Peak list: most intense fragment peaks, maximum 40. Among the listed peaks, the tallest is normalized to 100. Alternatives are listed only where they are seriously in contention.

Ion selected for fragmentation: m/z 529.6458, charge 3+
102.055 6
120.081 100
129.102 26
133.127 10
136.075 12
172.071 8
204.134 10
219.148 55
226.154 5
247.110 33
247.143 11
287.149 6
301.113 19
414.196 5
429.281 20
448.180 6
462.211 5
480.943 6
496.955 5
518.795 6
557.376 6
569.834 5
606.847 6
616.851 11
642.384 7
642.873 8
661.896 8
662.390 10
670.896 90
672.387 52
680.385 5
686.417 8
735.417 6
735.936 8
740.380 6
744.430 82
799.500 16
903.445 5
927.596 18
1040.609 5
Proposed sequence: VFGNEIKLEKPKGK
Estimated confidence: very strong
Runners-up: none close
Elemental formula: C73H123N19O20
From protein: Nucleolin (NCL, P19338)
Position in protein: 371-384
Stretches of unproven order: N4-I6, P11-K12, G13-K14
Peak annotations:
102.055,immonium E
120.081,immonium F
129.102,y1-18
172.071,GN internal
204.134,y2
219.148,a2
226.154,KP internal
247.143,b2
301.113,GNE internal
414.196,GNEI internal
429.281,y4
448.180,FGNE internal
557.376,y5
642.384,y11^2+
661.896,y12-18^2+
662.390,y12-17^2+
670.896,y12^2+
686.417,y6
735.417,y13-18^2+
744.430,y13^2+
799.500,y7
927.596,y8

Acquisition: This sample is of Homo sapiens origin. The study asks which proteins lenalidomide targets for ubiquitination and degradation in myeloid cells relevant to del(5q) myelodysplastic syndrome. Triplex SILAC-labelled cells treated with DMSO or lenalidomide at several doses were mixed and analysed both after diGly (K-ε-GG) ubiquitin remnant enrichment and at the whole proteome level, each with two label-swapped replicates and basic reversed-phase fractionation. Sample details: extract: whole proteome; method: triplex SILAC (light/medium/heavy), basic reversed-phase fractionation, Q Exactive; silac mix: light lenalidomide 1 uM, medium lenalidomide 10 uM, heavy DMSO; fraction: 12. The enzyme used for digestion was trypsin. Frag. method: HCD.